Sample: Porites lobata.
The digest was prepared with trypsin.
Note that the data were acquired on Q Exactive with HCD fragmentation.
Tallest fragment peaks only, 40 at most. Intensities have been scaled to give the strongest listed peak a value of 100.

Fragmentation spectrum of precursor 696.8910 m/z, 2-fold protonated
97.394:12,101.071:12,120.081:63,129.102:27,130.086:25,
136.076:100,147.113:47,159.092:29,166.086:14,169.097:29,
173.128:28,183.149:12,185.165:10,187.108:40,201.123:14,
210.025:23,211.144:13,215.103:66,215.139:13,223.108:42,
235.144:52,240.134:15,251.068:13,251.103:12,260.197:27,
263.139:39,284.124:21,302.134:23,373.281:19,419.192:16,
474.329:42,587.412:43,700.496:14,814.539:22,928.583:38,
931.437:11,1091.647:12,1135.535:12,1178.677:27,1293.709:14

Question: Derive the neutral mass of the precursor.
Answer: 1391.767 Da, found by subtracting 1.00728 from the m/z and multiplying the difference by 2.

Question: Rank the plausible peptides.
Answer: VDSYNNILTLLK
ID confidence: secure, 99%

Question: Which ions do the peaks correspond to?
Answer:
* 136.076 = immonium Y
* 215.103 = b2
* 147.113 = y1
* 587.412 = y5
* 474.329 = y4
* 223.108 = int(SY-CO)
* 187.108 = a2
* 928.583 = y8
* 129.102 = y1-H2O
* 260.197 = y2
* 1178.677 = y10
* 130.086 = y1-NH3
* 302.134 = b3
* 814.539 = y7
* 284.124 = b3-H2O
* 373.281 = y3
* 1293.709 = y11
* 700.496 = y6
* 215.139 = int(LT)
* 251.103 = int(SY)
* 1091.647 = y9

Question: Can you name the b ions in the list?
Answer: b2 and b3.

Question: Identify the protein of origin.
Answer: Vacuolar protein sorting-associated protein 35 (PLOB_00018284, A0ABN8RF32), residues 409 to 420.

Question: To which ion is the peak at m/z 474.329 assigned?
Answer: m/z 474.329 is labelled y4, which refers to the last 4 residues (TLLK), charge 1+.